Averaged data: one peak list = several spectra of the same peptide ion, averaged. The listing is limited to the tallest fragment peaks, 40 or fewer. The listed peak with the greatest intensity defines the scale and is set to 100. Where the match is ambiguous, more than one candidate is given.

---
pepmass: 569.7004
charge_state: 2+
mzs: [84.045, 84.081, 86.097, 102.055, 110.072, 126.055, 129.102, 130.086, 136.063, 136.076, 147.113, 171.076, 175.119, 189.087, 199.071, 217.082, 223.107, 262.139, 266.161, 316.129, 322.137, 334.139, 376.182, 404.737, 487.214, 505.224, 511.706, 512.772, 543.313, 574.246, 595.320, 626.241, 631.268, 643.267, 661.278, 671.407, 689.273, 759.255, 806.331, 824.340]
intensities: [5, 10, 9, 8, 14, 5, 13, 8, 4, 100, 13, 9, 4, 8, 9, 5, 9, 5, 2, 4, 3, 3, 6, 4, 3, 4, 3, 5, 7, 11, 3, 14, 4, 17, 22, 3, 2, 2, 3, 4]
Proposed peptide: ESYSS(+79.97)ENDK
Certainty: 80%
Other contenders: ESYS(+79.97)SENDK (20%)
Positional isomers that this scan does not fully resolve.
Species: Escherichia coli
Peak annotations (best match): imm. E-18 = 84.05 | imm. K-17 = 84.08 | a1 = 102.06 | y1-18 = 129.10 | y1-17 = 130.09 | imm. Y = 136.08 | y1 = 147.11 | a2 = 189.09 | b2-18 = 199.07 | b2 = 217.08 | y2 = 262.14 | y3 = 376.18 | y4-18 = 487.21 | y4 = 505.22 | y5-98 = 574.25 | y6-98 = 661.28 | y6 = 759.26 | y7-98 = 824.34

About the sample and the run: Source organism: Escherichia coli. Fragmentation mode: HCD.